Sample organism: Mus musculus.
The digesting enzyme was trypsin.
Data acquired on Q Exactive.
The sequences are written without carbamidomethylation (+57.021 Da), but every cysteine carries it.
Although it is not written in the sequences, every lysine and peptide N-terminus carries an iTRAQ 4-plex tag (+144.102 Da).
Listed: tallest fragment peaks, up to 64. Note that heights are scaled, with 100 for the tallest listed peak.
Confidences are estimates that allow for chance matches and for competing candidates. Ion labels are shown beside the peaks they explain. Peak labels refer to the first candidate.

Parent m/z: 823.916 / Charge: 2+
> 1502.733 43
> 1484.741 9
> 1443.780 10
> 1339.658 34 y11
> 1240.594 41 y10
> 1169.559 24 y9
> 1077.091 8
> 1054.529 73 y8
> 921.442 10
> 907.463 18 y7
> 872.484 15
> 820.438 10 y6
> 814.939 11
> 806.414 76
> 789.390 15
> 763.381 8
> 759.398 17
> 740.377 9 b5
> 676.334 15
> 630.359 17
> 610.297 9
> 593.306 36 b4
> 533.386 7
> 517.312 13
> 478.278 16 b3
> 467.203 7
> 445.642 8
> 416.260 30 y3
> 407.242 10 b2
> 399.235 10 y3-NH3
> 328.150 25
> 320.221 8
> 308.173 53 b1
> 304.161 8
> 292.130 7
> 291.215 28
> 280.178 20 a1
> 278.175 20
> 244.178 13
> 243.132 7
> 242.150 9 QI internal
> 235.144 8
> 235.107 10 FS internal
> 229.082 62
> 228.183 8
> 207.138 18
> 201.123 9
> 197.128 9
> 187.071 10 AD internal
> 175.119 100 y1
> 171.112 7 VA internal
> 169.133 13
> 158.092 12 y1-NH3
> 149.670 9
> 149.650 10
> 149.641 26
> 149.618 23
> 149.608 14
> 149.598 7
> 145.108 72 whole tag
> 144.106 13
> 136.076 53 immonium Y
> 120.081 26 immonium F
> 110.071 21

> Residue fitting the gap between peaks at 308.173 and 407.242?
The interval measures 99.069 and matches valine (V), residue mass 99.068.

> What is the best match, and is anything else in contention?
YVADFSQFEQIR
Reliability: firm, 99%